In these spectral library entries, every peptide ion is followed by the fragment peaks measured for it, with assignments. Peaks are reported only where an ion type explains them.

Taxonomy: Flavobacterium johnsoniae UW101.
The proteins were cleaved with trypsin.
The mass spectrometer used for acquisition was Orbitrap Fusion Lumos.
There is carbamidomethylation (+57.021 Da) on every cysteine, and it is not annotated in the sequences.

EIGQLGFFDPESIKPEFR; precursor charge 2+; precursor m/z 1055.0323
175.118,7.24% [y1+];186.087,17.16% [internal GQ];215.138,8.62% [a2+];225.123,5.63% [b2-H2O+];227.103,3.52% [internal PE];
243.133,7.23% [b2+];299.171,19.38% [internal IGQ];314.135,5.00% [internal PES];318.182,4.63% [internal LGF];322.186,13.33% [y2+];
410.171,3.60% [internal FFD];410.202,10.38% [b4-H2O+];428.213,5.03% [b4+];531.255,4.53% [y4-NH3+];548.283,28.66% [y4+];
551.803,4.18% [y9++];580.310,4.62% [b6-H2O+];676.378,9.94% [y5+];876.491,12.49% [y7+];1084.572,5.94% [y9-H2O+];
1102.587,100.00% [y9+];1217.615,10.29% [y10+];1364.680,14.77% [y11+];1568.771,12.62% [y13+];1569.775,16.20% [y13+ isotope]
Probability: 99%

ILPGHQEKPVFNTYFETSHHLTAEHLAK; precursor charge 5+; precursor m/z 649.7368
169.134,12.94% [internal PV-CO];197.128,10.14% [internal PV];199.180,100.00% [a2+];218.150,15.15% [y2+];227.175,28.00% [b2+];
331.235,9.56% [y3+];468.293,14.53% [y4+];510.286,23.55% [y9++];549.242,15.03% [internal PGHQE];668.378,10.44% [y6+];
672.856,18.05% [y12++];677.337,13.65% [internal PGHQEK];728.372,10.15% [y13-H2O++];728.872,12.73% [y13-H2O++ isotope];737.377,27.93% [y13++];
769.422,27.59% [y7+];810.911,79.00% [y14++];882.504,28.10% [y8+];892.442,19.64% [y15++];942.968,12.62% [y16++];
999.986,8.23% [y17++];1019.565,26.71% [y9+];1073.524,19.92% [y18++];1235.620,8.81% [y21++]
Probability: 99%

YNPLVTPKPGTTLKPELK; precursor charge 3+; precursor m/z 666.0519
183.149,57.23% [internal PL-CO];199.107,8.31% [internal TP];211.143,70.75% [internal PL];226.154,49.12% [internal PK];227.102,10.00% [internal PE];
250.118,13.04% [a2+];260.196,31.10% [y2+];261.086,27.27% [b2-NH3+];278.113,59.23% [b2+];310.211,21.90% [internal PLV];
325.186,6.45% [internal NPL];327.202,10.07% [internal TPK];375.165,7.68% [b3+];411.259,20.09% [internal PLVT];471.225,10.22% [b4-NH3+];
486.291,43.90% [y4+];542.324,24.45% [y10++];573.684,25.51% [y16+++];598.356,10.47% [internal PGTTLK];606.373,6.54% [y11++];
614.385,10.94% [y5+];636.406,8.48% [internal PLVTPK];654.896,38.77% [y12++];705.420,52.93% [y13++];727.466,8.41% [y6+];
745.946,13.46% [y14-H2O++];746.452,16.39% [y14-H2O++ isotope];754.955,48.54% [y14++];811.498,37.92% [y15++];851.020,10.64% [y16-H2O++];
860.022,58.69% [y16++];986.592,9.09% [y9+];1065.629,12.43% [y10-H2O+];1083.638,100.00% [y10+];1308.784,35.94% [y12+];
1409.821,8.55% [y13+]
Probability: 99%

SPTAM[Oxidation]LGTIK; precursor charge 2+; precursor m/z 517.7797
129.102,31.91% [y1-H2O+];130.086,30.49% [y1-NH3+];147.112,50.83% [y1+];157.097,100.00% [a2+];185.092,92.53% [b2+];
418.266,27.83% [y4+];442.265,24.67% [y9-CH4SO++];474.264,46.26% [y9++];531.348,41.82% [y5+];614.386,26.51% [y6-CH4SO+];
678.384,50.73% [y6+];749.421,67.04% [y7+];786.469,57.62% [y8-CH4SO+];850.468,97.51% [y8+]
Probability: 99%